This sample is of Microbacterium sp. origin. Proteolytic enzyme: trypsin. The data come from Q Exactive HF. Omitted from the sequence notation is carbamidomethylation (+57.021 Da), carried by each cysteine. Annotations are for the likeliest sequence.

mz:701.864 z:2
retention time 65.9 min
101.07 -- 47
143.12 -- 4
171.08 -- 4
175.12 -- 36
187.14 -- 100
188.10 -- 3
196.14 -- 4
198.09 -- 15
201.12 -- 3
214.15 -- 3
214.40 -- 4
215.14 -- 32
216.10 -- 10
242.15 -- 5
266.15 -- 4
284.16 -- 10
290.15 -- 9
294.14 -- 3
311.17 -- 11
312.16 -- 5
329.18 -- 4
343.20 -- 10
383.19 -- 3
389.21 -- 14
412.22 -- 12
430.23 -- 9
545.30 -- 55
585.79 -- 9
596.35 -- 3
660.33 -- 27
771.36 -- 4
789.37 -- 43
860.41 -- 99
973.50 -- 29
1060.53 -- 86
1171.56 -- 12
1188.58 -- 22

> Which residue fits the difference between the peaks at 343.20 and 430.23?
The gap equals 87.03 and corresponds to serine (S), which has a residue mass of 87.03.

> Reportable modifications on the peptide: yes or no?
No, there is none to report.

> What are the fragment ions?
mz,ion
175.12,y1
290.15,y2
389.21,y3
545.30,y5
660.33,y6
789.37,y7
860.41,y8
973.50,y9
1060.53,y10
1188.58,y11
215.14,b2
343.20,b3
430.23,b4
771.36,y7-H2O
1171.56,y11-NH3
585.79,y11-H2O^2+
412.22,b4-H2O
187.14,a2
188.10,QS-CO internal
198.09,QS-H2O internal
201.12,SL internal
214.15,LQ-CO internal
216.10,QS internal
242.15,LQ internal
311.17,LQS-H2O internal
329.18,LQS internal
101.07,Q immonium

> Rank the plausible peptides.
TLQSLAEDGVVDR
Estimated confidence: high

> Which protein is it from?
Pyruvate dehydrogenase (Acetyl-transferring), homodimeric type (aceE, A0ACD4BAR4, Microbacterium maritypicum), residues 869 to 881; number of other genes with the same peptide: 1.

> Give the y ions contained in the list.
y1, y2, y3, y5, y6, y7, y8, y9, y10 and y11.

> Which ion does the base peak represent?
Peak m/z 187.14 -> a2: the first 2 residues (TL), charge 1+, minus CO.

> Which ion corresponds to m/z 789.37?
The peak at m/z 789.37 belongs to y7, i.e. the last 7 residues (EDGVVDR), charge 1+.